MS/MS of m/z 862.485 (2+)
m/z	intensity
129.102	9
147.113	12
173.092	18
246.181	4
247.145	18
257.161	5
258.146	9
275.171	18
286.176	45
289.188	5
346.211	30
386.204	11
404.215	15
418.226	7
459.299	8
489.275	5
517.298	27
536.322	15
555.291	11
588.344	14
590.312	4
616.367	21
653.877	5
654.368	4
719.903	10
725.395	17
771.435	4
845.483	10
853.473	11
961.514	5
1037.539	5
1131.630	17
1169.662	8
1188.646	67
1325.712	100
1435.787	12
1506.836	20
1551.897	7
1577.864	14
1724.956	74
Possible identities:
  TALIHGGLVHGLHEAAK (0.99)
Modifications: none
Theoretical neutral mass: 1722.9529 Da
Observed mass: 1722.955 Da
Stretches of unproven order: T1-A2, G7-L8, V9-H10, G11-L12
Fragment ions:
ion	m/z
y1-H2O	129.102
y1	147.113
b2	173.092
b3	286.176
y3	289.188
y4	418.226
b5	536.322
y5	555.291
b13^2	653.877
y14^2	719.903
y7	725.395
p-H2O^2	853.473
y9	961.514
y11	1131.630
b12	1169.662
y12	1188.646
y13	1325.712
b14	1435.787
b15	1506.836
y15	1551.897
b16	1577.864

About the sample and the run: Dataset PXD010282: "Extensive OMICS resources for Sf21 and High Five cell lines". Species in the dataset: Spodoptera frugiperda and Trichoplusia ni. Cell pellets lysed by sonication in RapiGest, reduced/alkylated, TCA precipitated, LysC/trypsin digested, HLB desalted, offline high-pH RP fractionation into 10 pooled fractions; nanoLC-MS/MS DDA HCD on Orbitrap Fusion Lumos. Conditions of this sample: strain: High Five; material: cells; extract: tryptic peptides, high pH reversed-phase prefractionated; method: MaxQuant Andromeda peak list, HCD FTMS. The digesting enzyme was trypsin. Note that fragments of known charge are reported as if singly charged.